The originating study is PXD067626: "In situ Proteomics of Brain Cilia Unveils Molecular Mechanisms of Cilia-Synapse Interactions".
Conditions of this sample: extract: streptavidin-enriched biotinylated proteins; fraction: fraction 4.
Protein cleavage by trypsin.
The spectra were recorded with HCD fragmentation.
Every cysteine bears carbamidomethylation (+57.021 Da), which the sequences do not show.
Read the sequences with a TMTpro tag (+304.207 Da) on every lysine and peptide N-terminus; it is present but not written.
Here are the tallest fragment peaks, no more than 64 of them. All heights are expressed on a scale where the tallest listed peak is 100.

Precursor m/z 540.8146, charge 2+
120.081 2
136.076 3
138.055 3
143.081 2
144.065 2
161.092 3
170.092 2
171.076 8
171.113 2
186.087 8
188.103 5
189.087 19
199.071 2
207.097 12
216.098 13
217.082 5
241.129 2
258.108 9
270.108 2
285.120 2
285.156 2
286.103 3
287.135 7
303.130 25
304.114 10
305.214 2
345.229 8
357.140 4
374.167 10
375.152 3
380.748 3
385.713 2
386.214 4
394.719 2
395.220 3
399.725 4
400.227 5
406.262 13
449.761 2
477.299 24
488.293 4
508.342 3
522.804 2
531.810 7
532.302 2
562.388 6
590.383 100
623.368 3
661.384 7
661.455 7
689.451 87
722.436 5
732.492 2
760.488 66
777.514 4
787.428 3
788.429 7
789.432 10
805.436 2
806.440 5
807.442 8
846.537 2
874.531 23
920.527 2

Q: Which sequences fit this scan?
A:
#1 TALVANTS (99%)

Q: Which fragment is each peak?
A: 171.11 -> int. VA, 186.09 -> int. AN, 188.10 -> int. NT-CO, 189.09 -> y2-H2O, 207.10 -> y2, 216.10 -> int. NT, 285.16 -> int. VAN, 287.14 -> int. ANT, 303.13 -> y3-H2O, 304.11 -> y3-NH3, 305.21 -> tag ion, 374.17 -> y4-H2O, 375.15 -> y4-NH3, 406.26 -> b1, 477.30 -> b2, 531.81 -> precursor-H2O(2+), 532.30 -> precursor-NH3(2+), 562.39 -> a3, 590.38 -> b3, 661.46 -> a4, 689.45 -> b4, 732.49 -> a5, 760.49 -> b5, 846.54 -> a6, 874.53 -> b6

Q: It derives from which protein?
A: V-type proton ATPase catalytic subunit A (Atp6v1a, P50516), residues 309 to 316.

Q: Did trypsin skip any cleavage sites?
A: None.